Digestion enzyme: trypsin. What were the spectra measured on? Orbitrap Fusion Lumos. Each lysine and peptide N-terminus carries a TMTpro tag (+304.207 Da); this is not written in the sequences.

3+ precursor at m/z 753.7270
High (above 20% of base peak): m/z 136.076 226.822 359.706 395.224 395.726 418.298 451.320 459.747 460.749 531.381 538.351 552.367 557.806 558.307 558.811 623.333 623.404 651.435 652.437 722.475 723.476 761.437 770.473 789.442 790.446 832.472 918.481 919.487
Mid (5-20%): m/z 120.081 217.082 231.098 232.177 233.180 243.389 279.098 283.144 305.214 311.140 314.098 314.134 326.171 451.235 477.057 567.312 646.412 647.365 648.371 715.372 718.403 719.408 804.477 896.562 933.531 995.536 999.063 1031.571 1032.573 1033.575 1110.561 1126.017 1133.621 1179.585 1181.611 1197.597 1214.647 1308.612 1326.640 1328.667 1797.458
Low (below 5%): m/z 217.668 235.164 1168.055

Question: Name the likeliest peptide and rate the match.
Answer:
* LIN(deam)DAYDSEYFATK, 99%

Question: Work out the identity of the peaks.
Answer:
451.320	y1 +K
552.367	y2 +T
623.404	y3 +A
770.473	y4 +F
933.531	y5 +Y
418.298	b1 +L
531.381	b2 +I
646.412	b3 +N(deam)
761.437	b4 +D
832.472	b5 +A
995.536	b6 +Y
1110.561	b7 +D
1197.597	b8 +S
1326.640	b9 +E
1179.585	b8-18
804.477	a5
120.081	imm F
136.076	imm Y
305.214	intact tag

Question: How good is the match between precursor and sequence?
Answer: Theoretical m/z = 753.7274, thus error = -0.5 ppm.

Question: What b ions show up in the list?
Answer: b1, b2, b3, b4, b5, b6, b7, b8 and b9.

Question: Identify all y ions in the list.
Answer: y1, y2, y3, y4 and y5.

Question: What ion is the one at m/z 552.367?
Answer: The peak at m/z 552.367 is y2: the last 2 residues (TK), charge 1+.